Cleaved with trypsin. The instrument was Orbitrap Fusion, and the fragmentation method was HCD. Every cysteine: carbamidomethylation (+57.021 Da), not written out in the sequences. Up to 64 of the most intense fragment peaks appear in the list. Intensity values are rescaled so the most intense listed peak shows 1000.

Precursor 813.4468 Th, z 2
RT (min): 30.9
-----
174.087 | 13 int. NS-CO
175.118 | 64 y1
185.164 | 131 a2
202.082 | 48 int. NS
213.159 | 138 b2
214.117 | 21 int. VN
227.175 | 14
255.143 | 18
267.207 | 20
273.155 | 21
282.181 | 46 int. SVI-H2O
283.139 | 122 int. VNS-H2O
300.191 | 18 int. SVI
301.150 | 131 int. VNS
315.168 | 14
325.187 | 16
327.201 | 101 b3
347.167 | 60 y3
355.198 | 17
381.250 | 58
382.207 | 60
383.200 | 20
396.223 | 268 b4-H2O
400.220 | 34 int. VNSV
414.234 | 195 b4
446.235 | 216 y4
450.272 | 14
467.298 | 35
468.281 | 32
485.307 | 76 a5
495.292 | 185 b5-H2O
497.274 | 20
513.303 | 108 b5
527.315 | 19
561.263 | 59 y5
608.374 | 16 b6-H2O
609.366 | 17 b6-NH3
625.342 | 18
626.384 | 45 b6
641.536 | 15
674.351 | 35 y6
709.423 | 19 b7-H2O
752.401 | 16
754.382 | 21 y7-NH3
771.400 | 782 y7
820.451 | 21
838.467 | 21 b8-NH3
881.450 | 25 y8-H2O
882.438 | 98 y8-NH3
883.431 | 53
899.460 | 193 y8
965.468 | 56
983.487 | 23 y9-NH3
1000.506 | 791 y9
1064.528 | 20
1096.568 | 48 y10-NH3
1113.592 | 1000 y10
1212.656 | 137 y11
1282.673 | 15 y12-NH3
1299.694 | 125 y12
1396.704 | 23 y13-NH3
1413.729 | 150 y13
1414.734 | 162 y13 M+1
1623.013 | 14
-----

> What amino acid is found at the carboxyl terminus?
It is arginine (R).

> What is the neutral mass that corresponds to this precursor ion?
Computed: 1624.879 Da. Method: (m/z − 1.00728) × 2.

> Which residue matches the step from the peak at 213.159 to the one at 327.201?
The difference is 114.042, which corresponds to asparagine (N), residue mass 114.043.

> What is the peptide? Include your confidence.
IVNSVITQPIDVGDR
Reliability: 99%

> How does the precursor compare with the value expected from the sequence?
Since the calculated m/z is 813.4465, the error works out to +0.4 ppm.

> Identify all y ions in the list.
y1, y3, y4, y5, y6, y7, y8, y9, y10, y11, y12 and y13.

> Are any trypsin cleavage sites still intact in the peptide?
No, none.